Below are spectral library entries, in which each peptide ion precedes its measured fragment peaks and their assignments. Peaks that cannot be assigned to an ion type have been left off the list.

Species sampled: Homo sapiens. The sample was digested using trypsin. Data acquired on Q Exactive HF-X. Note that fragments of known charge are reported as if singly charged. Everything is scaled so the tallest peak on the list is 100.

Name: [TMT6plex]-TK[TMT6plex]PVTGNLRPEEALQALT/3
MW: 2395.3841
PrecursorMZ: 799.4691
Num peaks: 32
101.071 12 Q immonium
102.055 3 y1-H2O
120.065 3 y1
215.139 4 y2-H2O
230.170 43 cleaved tag
233.150 5 y2
286.176 2 y3-H2O
313.186 2 internal ALQ
331.217 2 b1
688.476 9 b2
884.596 3 b4
985.644 2 b5
1156.708 2 b7
1269.792 2 b8
1408.868 8 b9-NH3
1634.961 2 b11-NH3
1651.989 5 b11
1753.042 7 a12
1764.012 4 b12-NH3
1781.034 24 b12
1824.073 12 a13
1835.045 5 b13-NH3
1852.070 43 b13
1937.163 35 a14
1948.143 2 b14-NH3
1965.155 62 b14
2065.217 44 a15
2076.196 5 b15-NH3
2093.212 100 b15
2136.255 18 a16
2147.223 2 b16-NH3
2164.251 26 b16
Estimated confidence: almost certain, 99%

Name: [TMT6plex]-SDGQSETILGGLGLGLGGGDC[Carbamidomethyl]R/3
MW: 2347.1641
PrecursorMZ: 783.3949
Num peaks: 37
101.071 6 Q immonium
102.055 10 E immonium
133.043 6 C(cam) immonium
143.118 11 internal LG-CO
158.093 10 y1-NH3
171.113 11 internal LG
175.119 41 y1
228.134 21 internal LGG
230.170 93 cleaved tag
285.156 8 internal GGLG
318.123 9 y2-NH3
335.150 100 y2
432.229 11 b2
489.251 5 b3
564.220 15 y5
604.214 6 y6-NH3
617.310 39 b4
621.241 42 y6
686.331 5 b5-H2O
704.342 14 b5
734.325 14 y7
791.347 59 y8
815.374 13 b6-H2O
833.384 31 b6
904.429 20 y9
916.421 98 b7-H2O
934.431 93 b7
961.452 49 y10
1019.523 5 a8
1029.505 41 b8-H2O
1047.516 45 b8
1131.553 12 y12
1160.600 10 b9
1188.579 34 y13
1217.622 5 b10
1274.642 19 b11
1301.660 6 y14
Estimated confidence: almost certain, 99%

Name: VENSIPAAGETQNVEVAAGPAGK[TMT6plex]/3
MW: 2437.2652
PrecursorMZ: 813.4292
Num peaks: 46
101.071 5 Q immonium
102.055 5 E immonium
115.087 4 internal AA-CO
141.102 9 internal PA-CO
143.082 3 internal AA
155.082 6 internal GP
169.097 12 internal PA
171.113 3 internal VA
184.072 4 internal NS-H2O
201.123 15 a2
202.082 6 internal NS
212.103 3 internal TQ-H2O
214.118 3 internal NV
226.082 3 internal EN-H2O
226.118 5 internal AGP
229.118 27 b2
230.114 3 internal TQ
230.170 34 cleaved tag
240.134 9 internal PAA
243.109 3 internal QN
244.093 4 internal EN
258.108 4 internal AGE
282.181 4 internal IPA
297.156 14 internal PAAG
313.114 11 internal ENS-H2O
315.166 7 a3
331.125 4 internal ENS
343.160 15 b3
376.276 20 y1
412.183 32 b4-H2O
426.198 19 internal PAAGE
430.193 20 b4
433.297 46 y2
443.226 3 internal TQNV
444.208 4 internal ENSI
504.334 30 y3
515.282 9 a5
525.267 9 b5-H2O
527.247 5 internal PAAGET
543.276 8 b5
601.387 100 y4
658.409 77 y5
729.446 34 y6
800.483 28 y7
899.552 10 y8
1028.594 11 y9
Estimated confidence: almost certain, 98%